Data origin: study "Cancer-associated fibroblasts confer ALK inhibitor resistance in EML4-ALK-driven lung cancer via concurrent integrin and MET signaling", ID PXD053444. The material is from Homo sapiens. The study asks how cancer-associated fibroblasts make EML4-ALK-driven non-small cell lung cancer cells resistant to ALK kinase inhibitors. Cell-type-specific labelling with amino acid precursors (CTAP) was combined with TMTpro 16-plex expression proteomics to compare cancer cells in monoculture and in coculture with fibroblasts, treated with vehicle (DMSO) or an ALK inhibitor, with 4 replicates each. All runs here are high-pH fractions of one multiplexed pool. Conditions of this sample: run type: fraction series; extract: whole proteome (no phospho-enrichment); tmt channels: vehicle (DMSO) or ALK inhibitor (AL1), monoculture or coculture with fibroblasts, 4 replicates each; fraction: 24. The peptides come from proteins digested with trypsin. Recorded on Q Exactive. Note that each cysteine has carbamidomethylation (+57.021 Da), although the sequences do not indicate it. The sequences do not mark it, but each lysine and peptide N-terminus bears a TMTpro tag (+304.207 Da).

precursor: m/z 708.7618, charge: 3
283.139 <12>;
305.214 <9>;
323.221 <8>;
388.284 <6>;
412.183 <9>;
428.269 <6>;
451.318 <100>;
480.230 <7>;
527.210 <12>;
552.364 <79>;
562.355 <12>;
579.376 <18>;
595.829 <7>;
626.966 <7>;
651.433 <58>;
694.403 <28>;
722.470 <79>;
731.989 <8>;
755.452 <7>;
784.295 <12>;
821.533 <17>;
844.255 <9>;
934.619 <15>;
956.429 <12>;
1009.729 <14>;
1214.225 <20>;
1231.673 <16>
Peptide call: RGIIEMADLVAVTK
ID confidence: fairly confident
Other possibilities: none close
Mods: only the fixed ones | Chemical formula: C82[13C]14H168N20[15N]4O26S | Theoretical neutral mass: 2123.2633 Da | Bonds covered: 6 of 13 | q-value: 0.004 | Species: Homo sapiens | Precursor neutral mass: 2123.264 Da | Stretches of unproven order: R1-D8
Assignments: 305.214: whole tag, 428.269: b5-18^2, 451.318: y1, 552.364: y2, 595.829: b8^2, 651.433: y3, 722.470: y4, 821.533: y5, 934.619: y6